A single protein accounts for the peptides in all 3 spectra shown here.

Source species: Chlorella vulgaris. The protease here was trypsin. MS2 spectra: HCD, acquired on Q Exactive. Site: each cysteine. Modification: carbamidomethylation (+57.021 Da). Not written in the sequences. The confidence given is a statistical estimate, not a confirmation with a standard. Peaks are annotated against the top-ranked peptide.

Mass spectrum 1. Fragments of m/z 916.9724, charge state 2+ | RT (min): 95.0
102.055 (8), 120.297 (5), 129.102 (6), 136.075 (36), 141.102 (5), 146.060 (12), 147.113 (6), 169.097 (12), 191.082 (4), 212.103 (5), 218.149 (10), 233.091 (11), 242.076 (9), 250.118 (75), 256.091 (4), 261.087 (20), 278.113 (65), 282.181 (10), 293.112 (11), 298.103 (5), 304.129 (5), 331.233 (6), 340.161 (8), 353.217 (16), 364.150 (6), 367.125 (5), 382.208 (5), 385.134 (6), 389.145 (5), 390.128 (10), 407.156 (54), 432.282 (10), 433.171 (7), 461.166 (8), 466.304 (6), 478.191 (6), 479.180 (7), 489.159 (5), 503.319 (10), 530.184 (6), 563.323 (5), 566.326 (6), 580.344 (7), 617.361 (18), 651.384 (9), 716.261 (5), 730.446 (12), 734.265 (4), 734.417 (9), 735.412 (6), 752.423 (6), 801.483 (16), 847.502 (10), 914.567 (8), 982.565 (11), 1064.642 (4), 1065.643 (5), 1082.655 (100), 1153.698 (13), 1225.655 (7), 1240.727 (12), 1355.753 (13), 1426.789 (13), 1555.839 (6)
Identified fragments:
| m/z | ion |
|---|---|
| 147.113 | y1 |
| 218.149 | y2 |
| 331.233 | y3 |
| 432.282 | y4 |
| 503.319 | y5 |
| 617.361 | y6 |
| 730.446 | y7 |
| 801.483 | y8 |
| 914.567 | y9 |
| 1082.655 | y11 |
| 1153.698 | y12 |
| 1240.727 | y13 |
| 1355.753 | y14 |
| 1426.789 | y15 |
| 1555.839 | y16 |
| 278.113 | b2 |
| 407.156 | b3 |
| 478.191 | b4 |
| 129.102 | y1-H2O |
| 1064.642 | y11-H2O |
| 261.087 | b2-NH3 |
| 389.145 | b3-H2O |
| 390.128 | b3-NH3 |
| 461.166 | b4-NH3 |
| 734.265 | b7-NH3 |
| 250.118 | a2 |
| 141.102 | int AP-CO |
| 169.097 | int AP |
| 282.181 | int PAL |
| 293.112 | int YE |
| 353.217 | int APAL |
| 364.150 | int YEA |
| 466.304 | int PALAL |
| 479.180 | int YEAD |
| 580.344 | int PALALN |
| 102.055 | immonium E |
| 136.075 | immonium Y |
| 1065.643 | y11-H2O M+1 |
Top candidate: NYEADSAPALALNATIAK [0.99]

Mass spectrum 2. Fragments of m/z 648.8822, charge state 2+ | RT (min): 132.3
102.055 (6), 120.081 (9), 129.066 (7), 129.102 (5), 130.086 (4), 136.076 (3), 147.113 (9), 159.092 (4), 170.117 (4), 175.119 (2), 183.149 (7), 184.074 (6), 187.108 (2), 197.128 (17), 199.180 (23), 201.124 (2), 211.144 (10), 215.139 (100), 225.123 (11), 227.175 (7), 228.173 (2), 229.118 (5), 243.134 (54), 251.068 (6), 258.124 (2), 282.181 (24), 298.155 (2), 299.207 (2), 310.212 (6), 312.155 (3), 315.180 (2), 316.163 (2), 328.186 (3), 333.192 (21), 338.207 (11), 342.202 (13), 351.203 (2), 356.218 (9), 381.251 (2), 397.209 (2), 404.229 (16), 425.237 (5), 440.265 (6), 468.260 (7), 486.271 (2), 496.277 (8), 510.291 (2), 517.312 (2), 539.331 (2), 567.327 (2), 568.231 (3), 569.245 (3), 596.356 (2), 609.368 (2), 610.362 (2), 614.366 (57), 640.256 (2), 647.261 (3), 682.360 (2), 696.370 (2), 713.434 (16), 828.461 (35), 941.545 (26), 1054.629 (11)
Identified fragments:
| m/z | ion |
|---|---|
| 147.113 | y1 |
| 333.192 | y2 |
| 404.229 | y3 |
| 517.312 | y4 |
| 614.366 | y5 |
| 713.434 | y6 |
| 828.461 | y7 |
| 941.545 | y8 |
| 1054.629 | y9 |
| 243.134 | b2 |
| 356.218 | b3 |
| 129.102 | y1-H2O |
| 130.086 | y1-NH3 |
| 315.180 | y2-H2O |
| 316.163 | y2-NH3 |
| 225.123 | b2-H2O |
| 338.207 | b3-H2O |
| 102.055 | a1 |
| 215.139 | a2 |
| 183.149 | int PL-CO |
| 197.128 | int VP |
| 199.180 | int II-CO |
| 201.124 | int ID-CO |
| 211.144 | int PL |
| 227.175 | int II |
| 229.118 | int ID |
| 258.124 | int AW |
| 282.181 | int PLA |
| 310.212 | int VPL |
| 312.155 | int DVP |
| 328.186 | int IDV |
| 342.202 | int IID |
| 381.251 | int VPLA |
| 425.237 | int IDVP |
| 468.260 | int PLAW |
| 159.092 | immonium W |
Top candidate: EIIIDVPLAWK [0.99]

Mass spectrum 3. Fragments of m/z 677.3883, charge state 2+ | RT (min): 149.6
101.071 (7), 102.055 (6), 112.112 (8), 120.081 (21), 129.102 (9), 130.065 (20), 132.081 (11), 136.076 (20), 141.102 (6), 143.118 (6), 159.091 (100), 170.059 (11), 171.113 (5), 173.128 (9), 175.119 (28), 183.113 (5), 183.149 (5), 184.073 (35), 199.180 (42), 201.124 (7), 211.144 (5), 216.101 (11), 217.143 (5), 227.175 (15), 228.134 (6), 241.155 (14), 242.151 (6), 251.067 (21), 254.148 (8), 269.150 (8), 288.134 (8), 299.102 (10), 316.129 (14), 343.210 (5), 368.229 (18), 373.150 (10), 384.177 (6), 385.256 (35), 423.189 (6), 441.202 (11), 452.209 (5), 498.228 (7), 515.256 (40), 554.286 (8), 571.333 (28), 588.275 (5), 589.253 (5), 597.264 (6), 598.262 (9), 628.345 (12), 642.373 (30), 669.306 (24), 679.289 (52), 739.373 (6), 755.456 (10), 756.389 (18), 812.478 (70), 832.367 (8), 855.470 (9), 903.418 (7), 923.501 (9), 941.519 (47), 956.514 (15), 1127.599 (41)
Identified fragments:
| m/z | ion |
|---|---|
| 175.119 | y1 |
| 385.256 | y3 |
| 571.333 | y4 |
| 642.373 | y5 |
| 755.456 | y6 |
| 812.478 | y7 |
| 941.519 | y8 |
| 1127.599 | y9 |
| 227.175 | b2 |
| 368.229 | y3-NH3 |
| 923.501 | y8-H2O |
| 199.180 | a2 |
| 143.118 | int GL-CO |
| 171.113 | int GL |
| 183.149 | int PL-CO |
| 211.144 | int PL |
| 242.151 | int GLA |
| 288.134 | int WE-CO |
| 316.129 | int WE |
| 373.150 | int WEG |
| 102.055 | immonium E |
| 159.091 | immonium W |
Top candidate: LLWEGLAWPLR [0.99]

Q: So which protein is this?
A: Photosystem I reaction center subunit III (D9Q98_006041, A0A9D4TWZ9).

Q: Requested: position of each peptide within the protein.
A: NYEADSAPALALNATIAK (104-121), EIIIDVPLAWK (191-201), LLWEGLAWPLR (202-212).

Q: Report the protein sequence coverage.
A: 40 of the 234 residues, or 17%.